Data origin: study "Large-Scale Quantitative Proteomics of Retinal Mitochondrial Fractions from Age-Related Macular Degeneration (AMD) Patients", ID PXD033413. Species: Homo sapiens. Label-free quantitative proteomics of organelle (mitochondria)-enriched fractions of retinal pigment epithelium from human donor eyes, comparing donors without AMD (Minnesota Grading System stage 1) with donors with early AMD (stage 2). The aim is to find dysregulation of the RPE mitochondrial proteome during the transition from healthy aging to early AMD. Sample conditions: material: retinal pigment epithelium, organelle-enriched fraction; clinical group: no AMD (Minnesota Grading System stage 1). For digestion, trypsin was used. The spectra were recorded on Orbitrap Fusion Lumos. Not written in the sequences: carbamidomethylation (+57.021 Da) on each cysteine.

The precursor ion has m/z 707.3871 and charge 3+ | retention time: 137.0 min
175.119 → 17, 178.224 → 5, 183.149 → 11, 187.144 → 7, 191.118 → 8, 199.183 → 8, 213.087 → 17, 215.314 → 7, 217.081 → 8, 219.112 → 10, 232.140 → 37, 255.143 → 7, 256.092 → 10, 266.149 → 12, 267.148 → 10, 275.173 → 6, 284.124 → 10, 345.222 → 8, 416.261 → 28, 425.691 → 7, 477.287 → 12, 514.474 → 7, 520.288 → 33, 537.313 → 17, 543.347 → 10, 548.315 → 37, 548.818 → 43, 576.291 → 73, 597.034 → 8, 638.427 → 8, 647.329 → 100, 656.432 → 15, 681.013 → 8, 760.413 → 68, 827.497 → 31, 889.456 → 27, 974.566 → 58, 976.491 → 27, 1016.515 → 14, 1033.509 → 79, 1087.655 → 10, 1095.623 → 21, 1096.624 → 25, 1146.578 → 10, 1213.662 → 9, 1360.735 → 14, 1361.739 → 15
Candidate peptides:
1. KSITIIGGGFLGSELACALGR: 0.99
Modifications: only the fixed ones
Molecular formula: C93H158N26O28S
Theoretical neutral mass: 2119.1460 Da
Precursor error: -3.1 ppm
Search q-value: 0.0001
Species: Homo sapiens
Neutral mass: 2119.139 Da
Stretches of unproven order: K1-I5
Fragment matches:
- y1, 175.119
- internal-SE, 217.081
- y2, 232.140
- y3, 345.222
- y4, 416.261
- b5, 543.347
- y5, 576.291
- b6-H2O, 638.427
- y6, 647.329
- b6, 656.432
- y7, 760.413
- b9, 827.497
- y8, 889.456
- b10, 974.566
- y9, 976.491
- y10, 1033.509
- b11, 1087.655
- b14, 1360.735
- b14 isotope, 1361.739